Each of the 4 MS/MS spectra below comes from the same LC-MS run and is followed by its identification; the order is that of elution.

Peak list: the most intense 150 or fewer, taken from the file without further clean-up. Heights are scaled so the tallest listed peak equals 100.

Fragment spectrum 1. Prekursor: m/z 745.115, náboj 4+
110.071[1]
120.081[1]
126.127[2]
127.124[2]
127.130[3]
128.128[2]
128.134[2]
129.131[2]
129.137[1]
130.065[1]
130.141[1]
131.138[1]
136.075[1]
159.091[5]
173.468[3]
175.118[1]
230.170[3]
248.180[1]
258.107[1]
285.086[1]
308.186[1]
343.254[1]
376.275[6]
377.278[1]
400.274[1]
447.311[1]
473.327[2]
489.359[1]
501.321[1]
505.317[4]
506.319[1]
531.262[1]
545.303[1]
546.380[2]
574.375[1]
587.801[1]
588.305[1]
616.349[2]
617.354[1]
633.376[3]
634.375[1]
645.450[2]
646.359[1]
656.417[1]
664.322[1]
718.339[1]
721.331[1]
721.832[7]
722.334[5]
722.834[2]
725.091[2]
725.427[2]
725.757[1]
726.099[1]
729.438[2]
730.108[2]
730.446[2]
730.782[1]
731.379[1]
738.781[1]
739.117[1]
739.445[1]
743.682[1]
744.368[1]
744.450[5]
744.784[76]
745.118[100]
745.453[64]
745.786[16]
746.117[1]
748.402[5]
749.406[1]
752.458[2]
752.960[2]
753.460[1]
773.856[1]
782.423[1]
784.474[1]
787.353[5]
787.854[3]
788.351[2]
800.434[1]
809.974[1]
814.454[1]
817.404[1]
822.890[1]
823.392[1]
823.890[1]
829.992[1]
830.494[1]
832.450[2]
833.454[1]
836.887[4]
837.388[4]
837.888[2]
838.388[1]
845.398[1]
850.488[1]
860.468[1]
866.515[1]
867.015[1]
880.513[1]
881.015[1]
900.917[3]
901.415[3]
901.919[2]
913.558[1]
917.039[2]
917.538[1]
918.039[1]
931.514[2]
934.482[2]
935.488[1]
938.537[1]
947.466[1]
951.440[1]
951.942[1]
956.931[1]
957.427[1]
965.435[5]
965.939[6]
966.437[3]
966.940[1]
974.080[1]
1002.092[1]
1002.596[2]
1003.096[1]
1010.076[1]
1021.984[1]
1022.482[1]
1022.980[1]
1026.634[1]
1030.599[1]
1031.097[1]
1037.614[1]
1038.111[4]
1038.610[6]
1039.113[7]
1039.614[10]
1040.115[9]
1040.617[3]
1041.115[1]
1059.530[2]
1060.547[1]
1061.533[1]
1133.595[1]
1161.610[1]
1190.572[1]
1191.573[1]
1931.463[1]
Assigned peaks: y1 (376.275), y2 (505.317), y3 (633.376), y4 (748.402), y5 (934.482), b1 (343.254), b4 (656.417), b5 (784.474), b7 (1059.530), b8 (1190.572), b9^2 (664.322), b10^2 (721.832), b11^2 (787.353), b12^2 (836.887), b13^2 (900.917), b14^2 (965.435), b15^2 (1021.984), y3-17 (616.349), y3-18^2 (308.186), y4-17 (731.379), b14-17^2 (956.931), EQ internal (258.107), imm. H (110.071), imm. W (159.091), intact tag (230.170), reporter ion (126.127), reporter ion (127.124), reporter ion (127.130), reporter ion (128.128), reporter ion (128.134), reporter ion (129.131), reporter ion (129.137), reporter ion (130.141), reporter ion (131.138), y1 isotope (377.278), y2 isotope (506.319), y3-17 isotope (617.354), y3 isotope (634.375), b10^2 isotope (722.334), b10^2 2nd isotope (722.834), y4 isotope (749.406), b11^2 isotope (787.854), b11^2 2nd isotope (788.351), b12^2 isotope (837.388), b12^2 2nd isotope (837.888), b12^2 3rd isotope (838.388), b13^2 isotope (901.415), b13^2 2nd isotope (901.919), y5 isotope (935.488), b14-17^2 isotope (957.427), b14^2 isotope (965.939), b14^2 2nd isotope (966.437), b14^2 3rd isotope (966.940), b15^2 isotope (1022.482), b15^2 2nd isotope (1022.980), b8 isotope (1191.573)
Call: [TMT6plex]-IALEQC[Carbamidomethyl]DMHDMVQELWDQEK[TMT6plex] at M+1 [high, 99%]
Share of listed intensity explained: 24% | Order not shown by the fragments: A2-E4, C6-D7

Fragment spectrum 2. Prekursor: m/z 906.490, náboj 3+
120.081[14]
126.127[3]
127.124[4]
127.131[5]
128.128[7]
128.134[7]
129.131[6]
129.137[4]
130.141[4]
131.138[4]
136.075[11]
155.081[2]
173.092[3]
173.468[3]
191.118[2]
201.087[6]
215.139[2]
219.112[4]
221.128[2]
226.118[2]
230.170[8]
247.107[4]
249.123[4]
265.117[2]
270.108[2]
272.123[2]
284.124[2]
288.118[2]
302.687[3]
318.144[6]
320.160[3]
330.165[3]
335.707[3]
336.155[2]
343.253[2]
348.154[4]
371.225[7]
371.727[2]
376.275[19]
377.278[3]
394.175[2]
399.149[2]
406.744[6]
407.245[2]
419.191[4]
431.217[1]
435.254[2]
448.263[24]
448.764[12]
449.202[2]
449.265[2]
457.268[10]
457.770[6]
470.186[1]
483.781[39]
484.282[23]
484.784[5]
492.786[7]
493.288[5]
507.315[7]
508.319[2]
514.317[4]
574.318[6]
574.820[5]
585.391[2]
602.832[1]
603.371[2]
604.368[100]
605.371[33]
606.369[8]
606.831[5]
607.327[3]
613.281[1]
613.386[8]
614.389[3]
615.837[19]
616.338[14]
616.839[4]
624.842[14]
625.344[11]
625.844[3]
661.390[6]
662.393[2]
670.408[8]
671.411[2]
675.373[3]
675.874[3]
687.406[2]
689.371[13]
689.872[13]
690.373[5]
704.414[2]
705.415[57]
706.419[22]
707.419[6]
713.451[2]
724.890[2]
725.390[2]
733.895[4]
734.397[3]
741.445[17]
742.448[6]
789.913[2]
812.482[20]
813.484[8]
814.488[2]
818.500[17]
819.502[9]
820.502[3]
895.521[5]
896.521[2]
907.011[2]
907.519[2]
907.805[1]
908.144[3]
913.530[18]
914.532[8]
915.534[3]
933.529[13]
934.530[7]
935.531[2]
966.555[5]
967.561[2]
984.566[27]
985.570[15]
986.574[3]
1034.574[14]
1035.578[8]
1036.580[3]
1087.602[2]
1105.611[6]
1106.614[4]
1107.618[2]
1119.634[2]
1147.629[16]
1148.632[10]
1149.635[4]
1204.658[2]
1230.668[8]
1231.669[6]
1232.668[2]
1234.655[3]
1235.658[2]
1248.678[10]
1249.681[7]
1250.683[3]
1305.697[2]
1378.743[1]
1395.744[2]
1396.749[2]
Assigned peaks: y1 (376.275), b1 (343.253), b3 (514.317), b4 (613.386), b5 (670.408), b6 (741.445), b7 (812.482), b8 (913.530), b9 (984.566), b10 (1147.629), b11 (1248.678), b12 (1395.744), y7-64 (986.574), b8-18 (895.521), b9-18 (966.555), b11-18 (1230.668), a4 (585.391), a6 (713.451), a10 (1119.634), ATD-18 internal (270.108), AEA internal (272.123), ATD internal (288.118), TAY-18 internal (318.144), TFA internal (320.160), TDI internal (330.165), TAY internal (336.155), FAE internal (348.154), FAEA internal (419.191), TFAE internal (449.202), imm. F (120.081), imm. Y (136.075), intact tag (230.170), reporter ion (126.127), reporter ion (127.124), reporter ion (127.131), reporter ion (128.128), reporter ion (128.134), reporter ion (129.131), reporter ion (129.137), reporter ion (130.141), reporter ion (131.138), y1 isotope (377.278), b4 isotope (614.389), b5 isotope (671.411), b6 isotope (742.448), b7 isotope (813.484), b7 2nd isotope (814.488), b8-18 isotope (896.521), b8 isotope (914.532), b8 2nd isotope (915.534), b9-18 isotope (967.561), b9 isotope (985.570), b10 isotope (1148.632), b10 2nd isotope (1149.635), b11-18 isotope (1231.669), b11-18 2nd isotope (1232.668), b11 isotope (1249.681), b11 2nd isotope (1250.683), b12 isotope (1396.749)
Call: [TMT6plex]-LGNVGAATAYTFAEATDITPM[Oxidation]K[TMT6plex] at M+1 [fairly high, 85%]
Share of listed intensity explained: 35% | Order not shown by the fragments: G2-N3, A13-M21

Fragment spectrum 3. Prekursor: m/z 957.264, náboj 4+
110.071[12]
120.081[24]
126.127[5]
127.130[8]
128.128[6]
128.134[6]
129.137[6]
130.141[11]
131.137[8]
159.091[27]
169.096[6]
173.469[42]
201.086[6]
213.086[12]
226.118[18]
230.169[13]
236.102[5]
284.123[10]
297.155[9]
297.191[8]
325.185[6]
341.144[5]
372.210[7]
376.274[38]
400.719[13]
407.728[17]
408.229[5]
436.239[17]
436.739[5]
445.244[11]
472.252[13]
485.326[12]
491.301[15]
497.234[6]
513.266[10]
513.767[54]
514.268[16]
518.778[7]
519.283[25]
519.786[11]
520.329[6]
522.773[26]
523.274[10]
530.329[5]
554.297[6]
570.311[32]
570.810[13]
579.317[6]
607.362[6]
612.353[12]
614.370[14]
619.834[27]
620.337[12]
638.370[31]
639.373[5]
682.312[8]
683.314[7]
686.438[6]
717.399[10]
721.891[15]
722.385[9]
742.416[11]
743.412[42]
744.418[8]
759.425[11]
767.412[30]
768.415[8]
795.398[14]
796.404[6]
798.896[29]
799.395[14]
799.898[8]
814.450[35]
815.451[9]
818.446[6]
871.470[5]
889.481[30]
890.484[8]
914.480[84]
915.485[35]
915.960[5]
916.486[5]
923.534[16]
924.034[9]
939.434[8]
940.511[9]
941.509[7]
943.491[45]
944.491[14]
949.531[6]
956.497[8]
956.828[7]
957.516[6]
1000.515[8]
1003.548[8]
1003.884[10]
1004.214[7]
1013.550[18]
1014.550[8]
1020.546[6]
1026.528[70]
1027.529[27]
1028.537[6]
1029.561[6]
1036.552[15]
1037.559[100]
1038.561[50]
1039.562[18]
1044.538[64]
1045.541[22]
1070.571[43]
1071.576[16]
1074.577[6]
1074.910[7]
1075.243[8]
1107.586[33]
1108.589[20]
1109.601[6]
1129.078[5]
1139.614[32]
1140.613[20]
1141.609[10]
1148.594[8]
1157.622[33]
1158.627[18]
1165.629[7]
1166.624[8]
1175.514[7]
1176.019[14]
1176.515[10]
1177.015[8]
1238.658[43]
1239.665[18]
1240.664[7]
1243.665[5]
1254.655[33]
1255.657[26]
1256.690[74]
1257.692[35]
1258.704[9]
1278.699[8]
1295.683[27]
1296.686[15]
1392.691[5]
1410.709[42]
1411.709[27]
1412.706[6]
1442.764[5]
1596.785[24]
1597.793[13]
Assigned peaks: y4 (530.329), y6 (742.416), y8 (940.511), y9 (1037.559), y9^2 (519.283), y10 (1165.629), y11 (1278.699), b5 (717.399), b6 (818.446), b7 (889.481), b8 (1036.552), b9 (1107.586), b10 (1254.655), y9-17 (1020.546), y10-17 (1148.594), b7-18 (871.470), imm. F (120.081), intact tag (230.169), reporter ion (126.127), reporter ion (127.130), reporter ion (128.128), reporter ion (128.134), reporter ion (129.137), reporter ion (130.141), reporter ion (131.137), y9^2 isotope (519.786), b7 isotope (890.484), y8 isotope (941.509), y9 isotope (1038.561), y9 2nd isotope (1039.562), b9 isotope (1108.589), b9 2nd isotope (1109.601), y10 isotope (1166.624), b10 isotope (1255.657)
Call: [TMT6plex]-SSLAETAFAFPQAAGGAELPSSLLLQPPTPDEIIR at M+2 [fairly high, 90%]
Share of listed intensity explained: 22% | Order not shown by the fragments: S1-E5, P11-L24, P28-T29, P30-D31, E32-R35

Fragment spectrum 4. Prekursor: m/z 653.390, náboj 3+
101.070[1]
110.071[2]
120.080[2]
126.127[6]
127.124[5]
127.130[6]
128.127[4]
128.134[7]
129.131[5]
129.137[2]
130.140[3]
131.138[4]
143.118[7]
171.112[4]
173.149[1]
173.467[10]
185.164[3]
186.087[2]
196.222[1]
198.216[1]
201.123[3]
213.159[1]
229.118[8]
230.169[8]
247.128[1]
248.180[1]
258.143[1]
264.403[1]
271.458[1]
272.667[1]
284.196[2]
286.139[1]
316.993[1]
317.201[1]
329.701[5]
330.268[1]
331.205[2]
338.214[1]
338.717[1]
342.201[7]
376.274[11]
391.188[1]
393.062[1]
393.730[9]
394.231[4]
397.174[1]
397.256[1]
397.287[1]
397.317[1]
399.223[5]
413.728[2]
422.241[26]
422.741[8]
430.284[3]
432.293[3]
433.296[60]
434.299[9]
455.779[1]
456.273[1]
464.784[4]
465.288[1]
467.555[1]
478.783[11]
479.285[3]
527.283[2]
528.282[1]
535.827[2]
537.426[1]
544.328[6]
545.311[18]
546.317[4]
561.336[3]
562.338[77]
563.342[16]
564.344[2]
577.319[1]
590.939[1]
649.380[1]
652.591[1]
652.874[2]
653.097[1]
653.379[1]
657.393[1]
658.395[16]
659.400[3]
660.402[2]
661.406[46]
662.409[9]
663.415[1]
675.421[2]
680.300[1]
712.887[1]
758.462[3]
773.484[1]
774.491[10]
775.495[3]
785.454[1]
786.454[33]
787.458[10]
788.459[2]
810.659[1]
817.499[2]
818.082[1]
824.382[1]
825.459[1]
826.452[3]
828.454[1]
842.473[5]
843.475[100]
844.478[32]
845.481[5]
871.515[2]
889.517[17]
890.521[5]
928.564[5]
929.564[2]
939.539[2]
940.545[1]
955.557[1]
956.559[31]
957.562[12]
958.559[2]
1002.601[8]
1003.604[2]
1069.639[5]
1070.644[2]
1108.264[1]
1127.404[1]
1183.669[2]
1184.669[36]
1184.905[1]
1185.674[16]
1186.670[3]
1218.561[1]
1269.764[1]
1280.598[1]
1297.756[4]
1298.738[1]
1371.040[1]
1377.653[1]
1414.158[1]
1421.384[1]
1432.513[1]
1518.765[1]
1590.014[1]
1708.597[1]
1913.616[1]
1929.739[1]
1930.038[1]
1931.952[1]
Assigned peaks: y1 (376.274), y2 (433.296), y3 (562.338), y4 (661.406), y4^2 (331.205), y5 (774.491), y6 (889.517), y7 (1002.601), b1 (317.201), b2 (430.284), b3 (545.311), b4 (658.395), b5 (786.454), b6 (843.475), b7 (956.559), b8 (1069.639), b9 (1184.669), b10 (1297.756), y3-18 (544.328), y3-18^2 (272.667), b6-18 (825.459), b6-17 (826.452), b7-17 (939.539), a5 (758.462), a7 (928.564), a10 (1269.764), GI-28 internal (143.118), GI internal (171.112), LV-28 internal (185.164), QG internal (186.087), IN[Deamidated]-28 internal (201.123), LV internal (213.159), IN[Deamidated] internal (229.118), GIL internal (284.196), VEG internal (286.139), IN[Deamidated]L internal (342.201), GILD internal (399.223), imm. Q (101.070), intact tag (230.169), reporter ion (126.127), reporter ion (127.124), reporter ion (127.130), reporter ion (128.127), reporter ion (128.134), reporter ion (129.131), reporter ion (129.137), reporter ion (130.140), reporter ion (131.138), y2 isotope (434.299), b3 isotope (546.317), y3 isotope (563.342), y3 2nd isotope (564.344), b4 isotope (659.400), b4 2nd isotope (660.402), y4 isotope (662.409), y4 2nd isotope (663.415), y5 isotope (775.495), b5 isotope (787.458), b5 2nd isotope (788.459), b6 isotope (844.478), b6 2nd isotope (845.481), y6 isotope (890.521), a7 isotope (929.564), b7-17 isotope (940.545), b7 isotope (957.562), b7 2nd isotope (958.559), y7 isotope (1003.604), b8 isotope (1070.644), b9 isotope (1185.674), b9 2nd isotope (1186.670)
Call: [TMT6plex]-SIN[Deamidated]LQGILDLVEGK[TMT6plex] [high, 99%]
Share of listed intensity explained: 81% | Order not shown by the fragments: none

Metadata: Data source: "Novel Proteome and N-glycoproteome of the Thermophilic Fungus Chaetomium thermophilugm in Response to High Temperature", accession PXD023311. Sample origin: Thermochaetoides thermophila. Experimental condition: strain: CGMCC 3.17990; material: mycelium; medium: CCM medium; time: 3 days growth; temperature: 30, 50 and 55 °C mixed in one TMT set; fraction: 10. Digestion: trypsin. Instrument and fragmentation method: Q Exactive Plus, HCD.